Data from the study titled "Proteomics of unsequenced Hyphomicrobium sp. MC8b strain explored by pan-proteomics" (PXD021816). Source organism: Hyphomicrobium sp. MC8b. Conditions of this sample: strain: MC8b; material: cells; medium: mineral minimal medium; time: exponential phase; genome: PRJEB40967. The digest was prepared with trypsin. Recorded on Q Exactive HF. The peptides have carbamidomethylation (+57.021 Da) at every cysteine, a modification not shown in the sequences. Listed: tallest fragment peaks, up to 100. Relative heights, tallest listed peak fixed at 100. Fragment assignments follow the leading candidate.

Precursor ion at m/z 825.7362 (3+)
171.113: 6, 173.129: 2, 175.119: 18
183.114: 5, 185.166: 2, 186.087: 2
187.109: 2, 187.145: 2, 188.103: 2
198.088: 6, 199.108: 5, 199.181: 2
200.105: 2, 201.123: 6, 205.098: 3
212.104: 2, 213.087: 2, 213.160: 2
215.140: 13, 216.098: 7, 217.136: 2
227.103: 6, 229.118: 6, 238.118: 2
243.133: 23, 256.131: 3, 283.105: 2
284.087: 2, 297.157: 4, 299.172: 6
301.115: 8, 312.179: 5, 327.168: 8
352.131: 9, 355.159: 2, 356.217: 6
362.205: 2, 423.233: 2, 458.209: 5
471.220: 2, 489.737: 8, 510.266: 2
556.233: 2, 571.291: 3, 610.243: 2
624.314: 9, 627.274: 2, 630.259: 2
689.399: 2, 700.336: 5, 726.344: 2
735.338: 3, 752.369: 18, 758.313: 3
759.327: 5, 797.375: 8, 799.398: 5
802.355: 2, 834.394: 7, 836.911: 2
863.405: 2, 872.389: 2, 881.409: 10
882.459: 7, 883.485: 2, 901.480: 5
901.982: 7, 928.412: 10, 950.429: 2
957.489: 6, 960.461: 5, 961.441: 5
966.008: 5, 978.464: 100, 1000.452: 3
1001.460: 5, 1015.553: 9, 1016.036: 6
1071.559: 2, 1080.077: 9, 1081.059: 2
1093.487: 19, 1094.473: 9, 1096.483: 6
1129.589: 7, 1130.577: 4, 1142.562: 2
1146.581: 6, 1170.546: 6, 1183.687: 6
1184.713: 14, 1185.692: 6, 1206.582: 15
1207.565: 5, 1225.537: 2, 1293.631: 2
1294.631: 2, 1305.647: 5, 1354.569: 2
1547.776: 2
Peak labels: 171.113: b2, 175.119: y1, 185.166: internal-VL-28, 186.087: internal-QG, 199.108: internal-PE-28, 201.123: internal-EV-28, 213.087: internal-DP, 213.160: internal-VL, 215.140: internal-LE-28, 227.103: internal-PE, 229.118: internal-EV, 238.118: internal-PSA-18, 243.133: internal-LE, 256.131: internal-PSA, 299.172: b3, 301.115: internal-QGD, 327.168: internal-PSAA, 355.159: internal-PEQ, 423.233: y3, 458.209: internal-PSAAM, 471.220: b5, 489.737: y8^2+, 510.266: y4, 556.233: internal-PEQNS, 571.291: internal-PSAAML, 624.314: y5, 726.344: b8, 735.338: y6-17, 752.369: y6, 797.375: b9, 863.405: y7-18, 881.409: y7, 928.412: b10, 960.461: y8-18, 961.441: y8-17, 978.464: y8, 1093.487: y9, 1170.546: b12, 1206.582: y10, 1305.647: y11, 1547.776: y13
Sequences that fit:
  GIQGDPSAAMLEVLDPEQNSTFR [0.99]
Formula: C105H167N29O38S; Calculated monoisotopic mass: 2474.1748 Da; Mass error: +4.9 ppm; Explained intensity: 59%; Protein: Lon protease (lon, A0A1I7MTX0); Neutral mass: 2474.187 Da; Residues whose order the peaks leave open: G1-I2, G4-D5, P6-A8, L11-E12, T21-F22